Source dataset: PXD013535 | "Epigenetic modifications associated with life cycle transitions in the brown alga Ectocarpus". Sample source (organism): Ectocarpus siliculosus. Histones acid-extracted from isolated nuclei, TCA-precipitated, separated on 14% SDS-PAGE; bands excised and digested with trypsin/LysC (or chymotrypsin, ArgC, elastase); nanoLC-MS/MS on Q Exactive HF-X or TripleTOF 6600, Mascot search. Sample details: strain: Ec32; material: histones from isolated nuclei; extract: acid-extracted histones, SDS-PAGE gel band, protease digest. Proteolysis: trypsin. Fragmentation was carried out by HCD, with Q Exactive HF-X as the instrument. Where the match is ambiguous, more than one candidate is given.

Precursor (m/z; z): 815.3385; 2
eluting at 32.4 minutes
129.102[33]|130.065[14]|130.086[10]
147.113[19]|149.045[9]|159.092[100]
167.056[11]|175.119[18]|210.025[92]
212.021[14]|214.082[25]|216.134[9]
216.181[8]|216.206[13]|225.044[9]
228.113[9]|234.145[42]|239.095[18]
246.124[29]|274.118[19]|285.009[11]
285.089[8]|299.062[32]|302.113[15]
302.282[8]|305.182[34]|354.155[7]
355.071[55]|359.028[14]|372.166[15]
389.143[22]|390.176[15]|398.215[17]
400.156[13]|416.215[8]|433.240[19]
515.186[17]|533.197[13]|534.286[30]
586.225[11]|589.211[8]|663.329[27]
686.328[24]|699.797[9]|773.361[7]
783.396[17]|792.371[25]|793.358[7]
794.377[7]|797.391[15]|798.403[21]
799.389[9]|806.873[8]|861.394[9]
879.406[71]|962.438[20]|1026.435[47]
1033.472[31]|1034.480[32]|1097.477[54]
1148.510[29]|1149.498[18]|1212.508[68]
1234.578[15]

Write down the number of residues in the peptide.
Length: 15 residues.

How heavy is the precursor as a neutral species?
1628.662 Da, the result of (m/z minus 1.00728) times 2.

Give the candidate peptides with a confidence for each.
GSSWDAM[Oxidation]SEETQASK
Confidence in the match: confident

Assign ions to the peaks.
y1 +K = 147.113; y2 +S = 234.145; y3 +A = 305.182; y4 +Q = 433.240; y5 +T = 534.286; y6 +E = 663.329; y7 +E = 792.371; y8 +S = 879.406; y9 +M[Oxidation] = 1026.435; y10 +A = 1097.477; y11 +D = 1212.508; y12²⁺ +W = 699.797; b5 = 533.197; y1-H2O = 129.102; y1-NH3 = 130.086; y2-H2O = 216.134; y4-NH3 = 416.215; y8-H2O = 861.394; y9-CH4SO = 962.438; y10-CH4SO = 1033.472; y11-CH4SO = 1148.510; b3-H2O = 214.082; b4-H2O = 400.156; b5-H2O = 515.186; b6-H2O = 586.225; int SW-CO = 246.124; int SW = 274.118; int WD = 302.113; int SWD = 389.143; imm W = 159.092; y10-CH4SO M+1 = 1034.480

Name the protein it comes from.
Light harvesting complex protein (LHCP48, D8LNK6), residues 162 to 176; number of other genes with the same peptide: 14.

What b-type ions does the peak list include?
b5.

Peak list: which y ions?
y1, y2, y3, y4, y5, y6, y7, y8, y9, y10, y11 and y12.

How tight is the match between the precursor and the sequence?
The theoretical m/z is 815.3385, which gives an error of 0.0 ppm.